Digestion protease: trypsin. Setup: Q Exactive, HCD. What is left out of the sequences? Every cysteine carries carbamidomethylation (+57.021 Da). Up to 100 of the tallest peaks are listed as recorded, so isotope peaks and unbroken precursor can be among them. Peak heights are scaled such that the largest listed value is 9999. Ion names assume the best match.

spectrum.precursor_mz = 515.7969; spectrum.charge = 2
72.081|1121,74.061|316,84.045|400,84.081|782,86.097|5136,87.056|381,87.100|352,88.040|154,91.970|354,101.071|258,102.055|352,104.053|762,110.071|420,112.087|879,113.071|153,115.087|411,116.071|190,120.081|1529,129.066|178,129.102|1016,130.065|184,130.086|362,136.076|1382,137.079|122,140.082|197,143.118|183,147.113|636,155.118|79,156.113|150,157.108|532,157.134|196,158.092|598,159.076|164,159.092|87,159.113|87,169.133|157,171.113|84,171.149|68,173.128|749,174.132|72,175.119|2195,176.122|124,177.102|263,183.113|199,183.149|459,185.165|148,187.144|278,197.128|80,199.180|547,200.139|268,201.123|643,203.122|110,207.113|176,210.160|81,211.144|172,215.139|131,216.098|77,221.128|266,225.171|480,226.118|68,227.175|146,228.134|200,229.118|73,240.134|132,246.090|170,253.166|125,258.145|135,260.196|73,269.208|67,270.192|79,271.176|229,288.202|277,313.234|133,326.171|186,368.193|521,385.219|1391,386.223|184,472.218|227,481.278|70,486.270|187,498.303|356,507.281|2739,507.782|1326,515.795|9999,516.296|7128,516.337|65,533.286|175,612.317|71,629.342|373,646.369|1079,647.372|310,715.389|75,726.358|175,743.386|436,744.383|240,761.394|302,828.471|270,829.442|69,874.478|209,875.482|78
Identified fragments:
m/z 175.119: y1
m/z 288.202: y2
m/z 533.286: y4
m/z 646.369: y5
m/z 761.394: y6
m/z 874.478: y7
m/z 270.192: b2
m/z 385.219: b3
m/z 498.303: b4
m/z 629.342: b5
m/z 743.386: b6
m/z 157.108: y1-H2O
m/z 158.092: y1-NH3
m/z 271.176: y2-NH3
m/z 253.166: b2-NH3
m/z 368.193: b3-NH3
m/z 481.278: b4-NH3
m/z 612.317: b5-NH3
m/z 726.358: b6-NH3
m/z 715.389: a6
m/z 507.281: parent-NH3++
m/z 515.795: parent++
m/z 200.139: int(NL-CO)
m/z 201.123: int(LD-CO)
m/z 228.134: int(NL)
m/z 229.118: int(LD)
m/z 246.090: int(MN)
m/z 86.097: immonium L/I
m/z 87.056: immonium N
m/z 88.040: immonium D
m/z 104.053: immonium M
m/z 112.087: immonium R-NH3
m/z 87.100: immonium L/I iso1
m/z 176.122: y1 iso1
m/z 386.223: b3 iso1
m/z 507.782: parent-NH3++ iso1
m/z 516.296: parent++ iso1
m/z 647.372: y5 iso1
m/z 744.383: b6 iso1
m/z 875.482: y7 iso1
Top candidate: RLDIMNLR - 99%
Formula: C43H79N15O12S | Calculated mass: 1029.5753 Da | Cleavages seen: 7 of 7 | Measured neutral mass: 1029.579 Da | Order not shown by the fragments: none